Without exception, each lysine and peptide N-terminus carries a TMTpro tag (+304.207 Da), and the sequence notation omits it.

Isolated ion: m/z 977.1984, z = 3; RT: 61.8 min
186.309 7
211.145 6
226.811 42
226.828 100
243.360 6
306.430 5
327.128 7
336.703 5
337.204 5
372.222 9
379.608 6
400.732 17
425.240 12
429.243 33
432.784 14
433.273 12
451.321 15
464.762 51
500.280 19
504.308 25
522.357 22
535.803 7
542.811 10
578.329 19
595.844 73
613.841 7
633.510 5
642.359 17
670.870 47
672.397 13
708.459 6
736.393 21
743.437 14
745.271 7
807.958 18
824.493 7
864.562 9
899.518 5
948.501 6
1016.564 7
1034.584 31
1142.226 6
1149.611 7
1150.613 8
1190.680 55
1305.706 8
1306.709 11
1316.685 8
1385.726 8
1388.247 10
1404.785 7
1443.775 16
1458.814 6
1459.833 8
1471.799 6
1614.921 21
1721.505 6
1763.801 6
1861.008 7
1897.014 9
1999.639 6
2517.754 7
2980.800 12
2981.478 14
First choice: RGAAPAAGGAAAGGMPLVDPNDSVAK
How sure: 0.90
Molecular formula: C113[13C]14H211N33[15N]4O39S | Theoretical neutral mass: 2928.5737 Da | Intensity explained: 27% | Bond coverage: 11 of 25 | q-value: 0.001 | From protein: High-potential iron-sulfur protein (Bd1802, Q6MM43) | Order taken from the database: R1-A10, P16-V18, P20-D22, S23-V24
Peak assignments: 451.32 (y1), 522.36 (y2), 708.46 (y4), 1034.58 (y7), 1149.61 (y8), 1458.81 (y11), 542.81 (b10 2+), 578.33 (b11 2+), 613.84 (b12 2+), 642.36 (b13 2+), 670.87 (b14 2+), 1471.80 (b15), 736.39 (b15 2+), 948.50 (b19 2+), 1016.56 (y7-H2O), 1443.78 (a15), 327.13 (DPN internal), 425.24 (PLVD internal), 1150.61 (y8 13C)

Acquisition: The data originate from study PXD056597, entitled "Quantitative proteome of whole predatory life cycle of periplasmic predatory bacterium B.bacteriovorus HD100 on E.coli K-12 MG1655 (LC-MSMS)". This one is from Bdellovibrio bacteriovorus HD100. Experimental condition: strain: HD100 and K-12 MG1655; material: cell pellet; genotype: wild type; medium: Ca/HEPES buffer. Enzymatic digestion was performed using trypsin. Acquired on Orbitrap Fusion Lumos.